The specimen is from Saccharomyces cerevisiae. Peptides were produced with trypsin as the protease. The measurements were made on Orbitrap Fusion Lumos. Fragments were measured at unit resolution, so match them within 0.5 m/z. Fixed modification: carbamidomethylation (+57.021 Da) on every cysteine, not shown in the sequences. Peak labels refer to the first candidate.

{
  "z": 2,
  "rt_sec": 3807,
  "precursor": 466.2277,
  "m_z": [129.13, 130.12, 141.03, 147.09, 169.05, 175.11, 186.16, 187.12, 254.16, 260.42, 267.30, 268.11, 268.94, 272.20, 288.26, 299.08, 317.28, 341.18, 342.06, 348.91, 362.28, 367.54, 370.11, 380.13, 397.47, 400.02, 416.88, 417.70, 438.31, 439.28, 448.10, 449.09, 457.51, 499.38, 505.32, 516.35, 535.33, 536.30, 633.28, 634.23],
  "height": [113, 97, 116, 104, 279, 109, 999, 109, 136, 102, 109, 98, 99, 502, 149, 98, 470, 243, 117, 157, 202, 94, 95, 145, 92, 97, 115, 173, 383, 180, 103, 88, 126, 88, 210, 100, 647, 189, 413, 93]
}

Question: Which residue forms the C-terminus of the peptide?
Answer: It is arginine (R).

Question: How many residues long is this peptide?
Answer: 8 residues long.

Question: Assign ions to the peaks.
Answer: 175.11 y1 +R, 272.20 y2 +P, 536.30 y4 +PS[+79.9663], 633.28 y5 +P, 317.28 y5++, 186.16 b2 +AN, 299.08 b3 +I, 254.16 y2-H2O, 341.18 y3-H3PO4, 438.31 y4-H3PO4, 535.33 y5-H3PO4, 169.05 b2-NH3, 457.51 parent-H2O++, 634.23 y5 isotope

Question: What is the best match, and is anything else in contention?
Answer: {"ANIPPS[+79.9663]PR": "secure"}

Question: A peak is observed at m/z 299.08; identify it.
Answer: m/z 299.08 is due to b3, that is, the first 3 residues (ANI), charge 1+.